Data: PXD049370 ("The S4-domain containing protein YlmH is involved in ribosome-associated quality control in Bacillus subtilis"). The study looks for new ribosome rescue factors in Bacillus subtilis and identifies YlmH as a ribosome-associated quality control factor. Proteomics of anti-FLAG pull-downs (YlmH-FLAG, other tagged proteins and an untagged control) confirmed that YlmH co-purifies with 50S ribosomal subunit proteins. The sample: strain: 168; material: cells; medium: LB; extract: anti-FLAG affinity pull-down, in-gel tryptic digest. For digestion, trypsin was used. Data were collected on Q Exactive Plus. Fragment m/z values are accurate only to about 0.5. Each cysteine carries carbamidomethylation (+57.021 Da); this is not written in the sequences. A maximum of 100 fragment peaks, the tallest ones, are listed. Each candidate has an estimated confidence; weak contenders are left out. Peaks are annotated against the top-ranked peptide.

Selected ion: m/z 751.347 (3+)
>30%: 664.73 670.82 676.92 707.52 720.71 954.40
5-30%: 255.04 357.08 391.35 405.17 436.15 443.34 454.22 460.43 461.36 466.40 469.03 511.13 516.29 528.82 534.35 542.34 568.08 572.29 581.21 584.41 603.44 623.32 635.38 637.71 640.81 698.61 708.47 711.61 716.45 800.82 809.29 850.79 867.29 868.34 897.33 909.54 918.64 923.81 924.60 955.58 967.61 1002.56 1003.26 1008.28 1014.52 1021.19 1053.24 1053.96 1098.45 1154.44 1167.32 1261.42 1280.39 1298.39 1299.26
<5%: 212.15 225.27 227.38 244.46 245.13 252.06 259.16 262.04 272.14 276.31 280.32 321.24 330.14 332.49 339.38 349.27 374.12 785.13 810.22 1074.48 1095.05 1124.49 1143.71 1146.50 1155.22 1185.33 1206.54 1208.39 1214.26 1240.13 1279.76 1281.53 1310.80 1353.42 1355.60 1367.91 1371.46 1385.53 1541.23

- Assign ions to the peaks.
  y2 +EK (276.31), y3 +E (405.17), y4 +E (534.35), y5 +T (635.38), y7 +MT (867.29), y8 +S (954.40), y10 +SI (1154.44), y18^2+ (1014.52), b2 +[Gln->pyro-Glu]-QI (225.27), b4 +PN (436.15), b10 (1098.45), b15^2+ (809.29), b17^2+ +TE (924.60), y2-NH3 (259.16), b12-H2O^2+ (640.81), b5-NH3 or y4-H2O (516.29), y7 iso1 (868.34), y8 iso1 (955.58)

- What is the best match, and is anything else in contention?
  [Gln->pyro-Glu]-QIPNPTTSFESISMTTEEEK (prob. 99%)

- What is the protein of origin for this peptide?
  Replication initiation factor RepA (repA, Q84BM6), residues 250 to 269.

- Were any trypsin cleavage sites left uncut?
  The peptide contains none.

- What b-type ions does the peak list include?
  b2, b4, b10, b15 and b17.